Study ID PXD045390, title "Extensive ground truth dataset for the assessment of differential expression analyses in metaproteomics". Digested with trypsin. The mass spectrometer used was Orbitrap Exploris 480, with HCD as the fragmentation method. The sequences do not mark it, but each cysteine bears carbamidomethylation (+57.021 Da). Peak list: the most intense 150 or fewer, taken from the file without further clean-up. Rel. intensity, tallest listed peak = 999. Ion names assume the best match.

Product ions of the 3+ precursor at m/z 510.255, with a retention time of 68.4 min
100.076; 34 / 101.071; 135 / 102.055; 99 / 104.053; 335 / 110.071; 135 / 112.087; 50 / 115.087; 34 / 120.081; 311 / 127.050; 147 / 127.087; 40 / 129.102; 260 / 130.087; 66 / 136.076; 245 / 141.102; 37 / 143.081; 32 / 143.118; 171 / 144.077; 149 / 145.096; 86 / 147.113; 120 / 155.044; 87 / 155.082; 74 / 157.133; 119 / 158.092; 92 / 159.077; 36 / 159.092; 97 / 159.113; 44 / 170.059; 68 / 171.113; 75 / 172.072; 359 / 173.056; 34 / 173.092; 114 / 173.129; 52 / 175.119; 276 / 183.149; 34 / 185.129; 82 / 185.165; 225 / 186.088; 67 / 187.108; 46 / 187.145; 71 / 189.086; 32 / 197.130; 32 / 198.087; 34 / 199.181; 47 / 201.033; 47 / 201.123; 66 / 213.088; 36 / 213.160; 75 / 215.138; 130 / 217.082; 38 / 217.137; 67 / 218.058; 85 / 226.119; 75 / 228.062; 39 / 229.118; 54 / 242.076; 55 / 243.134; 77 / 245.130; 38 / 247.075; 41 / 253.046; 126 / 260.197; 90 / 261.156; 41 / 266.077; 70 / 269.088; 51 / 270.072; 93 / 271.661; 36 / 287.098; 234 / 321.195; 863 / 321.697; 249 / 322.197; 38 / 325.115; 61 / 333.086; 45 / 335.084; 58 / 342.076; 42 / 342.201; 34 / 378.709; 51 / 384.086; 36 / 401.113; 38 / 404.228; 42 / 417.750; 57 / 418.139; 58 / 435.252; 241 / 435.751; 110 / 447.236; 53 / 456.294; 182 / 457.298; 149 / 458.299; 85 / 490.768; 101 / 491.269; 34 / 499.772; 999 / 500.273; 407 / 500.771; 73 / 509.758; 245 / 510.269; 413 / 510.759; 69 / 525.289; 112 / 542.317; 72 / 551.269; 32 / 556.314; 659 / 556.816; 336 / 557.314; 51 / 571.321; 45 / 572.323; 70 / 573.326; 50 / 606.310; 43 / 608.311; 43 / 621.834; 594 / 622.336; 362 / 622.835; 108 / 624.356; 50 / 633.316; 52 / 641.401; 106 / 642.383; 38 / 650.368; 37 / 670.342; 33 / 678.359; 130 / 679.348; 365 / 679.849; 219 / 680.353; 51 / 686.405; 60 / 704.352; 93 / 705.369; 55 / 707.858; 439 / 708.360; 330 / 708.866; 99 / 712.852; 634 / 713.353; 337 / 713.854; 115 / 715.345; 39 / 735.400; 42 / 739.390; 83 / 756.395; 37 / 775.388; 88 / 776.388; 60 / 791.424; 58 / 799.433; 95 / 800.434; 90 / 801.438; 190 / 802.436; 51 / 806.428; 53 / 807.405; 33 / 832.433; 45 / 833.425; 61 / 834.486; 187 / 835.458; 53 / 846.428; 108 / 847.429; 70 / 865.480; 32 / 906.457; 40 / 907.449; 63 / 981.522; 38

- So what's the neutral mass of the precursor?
  Neutral mass = 3 × (m/z − 1.00728) = 1527.743 Da.

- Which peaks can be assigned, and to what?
  m/z 175.119: y1
m/z 542.317: y4
m/z 271.661: y4^2+
m/z 321.195: y5^2+
m/z 378.709: y6^2+
m/z 435.252: y7^2+
m/z 499.772: y8^2+
m/z 556.314: y9^2+
m/z 621.834: y10^2+
m/z 679.348: y11^2+
m/z 707.858: y12^2+
m/z 172.072: b2
m/z 287.098: b3
m/z 418.139: b4
m/z 158.092: y1-NH3
m/z 525.289: y4-NH3
m/z 624.356: y5-NH3
m/z 739.390: y6-NH3
m/z 490.768: y8-H2O^2+
m/z 670.342: y11-H2O^2+
m/z 155.044: b2-NH3
m/z 269.088: b3-H2O
m/z 270.072: b3-NH3
m/z 401.113: b4-NH3
m/z 144.077: a2
m/z 173.056: int GD
m/z 197.130: int VP
m/z 201.123: int LD-CO
m/z 215.138: int IE-CO
m/z 217.137: int MI-CO
m/z 229.118: int LD
m/z 243.134: int IE
m/z 245.130: int MI
m/z 247.075: int DM
m/z 102.055: immonium E
m/z 104.053: immonium M
m/z 112.087: immonium R-NH3
m/z 321.697: y5^2+ 13C
m/z 322.197: y5^2+ 13C2
m/z 435.751: y7^2+ 13C
m/z 491.269: y8-H2O^2+ 13C
m/z 500.273: y8^2+ 13C
m/z 500.771: y8^2+ 13C2
m/z 556.816: y9^2+ 13C
m/z 557.314: y9^2+ 13C2
m/z 622.336: y10^2+ 13C
m/z 622.835: y10^2+ 13C2
m/z 679.849: y11^2+ 13C
m/z 680.353: y11^2+ 13C2
m/z 708.360: y12^2+ 13C
m/z 708.866: y12^2+ 13C2

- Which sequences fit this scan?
  NGDMIELDVPNRR (firm, 99%)
Another precursor seems to contribute: GCDLDPLAR (2+), giving b2 218.058, b3 333.086, y4 456.294, y5 571.321, y7 799.433